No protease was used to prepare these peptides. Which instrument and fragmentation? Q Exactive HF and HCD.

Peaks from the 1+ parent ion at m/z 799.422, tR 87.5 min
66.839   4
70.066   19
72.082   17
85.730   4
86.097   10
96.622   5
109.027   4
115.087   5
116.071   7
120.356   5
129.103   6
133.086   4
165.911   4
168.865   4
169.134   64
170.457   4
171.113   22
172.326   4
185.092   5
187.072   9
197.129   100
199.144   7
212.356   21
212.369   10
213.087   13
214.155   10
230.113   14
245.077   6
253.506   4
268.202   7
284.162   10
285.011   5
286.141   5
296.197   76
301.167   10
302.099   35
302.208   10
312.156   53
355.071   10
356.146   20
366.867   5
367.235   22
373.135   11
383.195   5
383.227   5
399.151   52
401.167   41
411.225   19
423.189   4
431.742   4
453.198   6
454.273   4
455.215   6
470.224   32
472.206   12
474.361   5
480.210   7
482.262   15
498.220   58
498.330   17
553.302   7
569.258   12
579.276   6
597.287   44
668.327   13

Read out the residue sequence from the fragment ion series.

In neutral form, the 1+ precursor at m/z 799.422 has a mass of 798.415 Da.

b ladder as read from the N-terminus, with a proton (1.007) as the base:
b 187.072: +186.065 = possibly W, or A + D, or E + G
b 302.099: +115.027 = D
b 399.151: +97.052 = P
b 498.220: +99.069 = V
b 597.287: +99.067 = V
b 668.327: +71.040 = A
Last b ion to whole peptide (MH+, less water): 113.08 = L/I

The steps fix [186.065 Da]DPVVAL, where a mass stands for residues that they leave open. Each L may be isoleucine.

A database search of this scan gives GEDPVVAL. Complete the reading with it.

The gap of 186.065 is GE, calculated 186.064.
Its calculated mass is 798.412 Da, and the precursor gives 798.415.

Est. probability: 98%
Peak identities: 70.07 [P immonium], 72.08 [V immonium], 86.10 [L/I immonium], 187.07 [b2], 296.20 [internal-PVV], 302.10 [b3], 302.21 [y3], 312.16 [internal-DPV], 367.24 [internal-PVVA], 399.15 [b4], 411.23 [internal-DPVV], 470.22 [a5], 480.21 [b5-H2O], 498.22 [b5], 498.33 [y5], 579.28 [b6-H2O], 597.29 [b6], 668.33 [b7]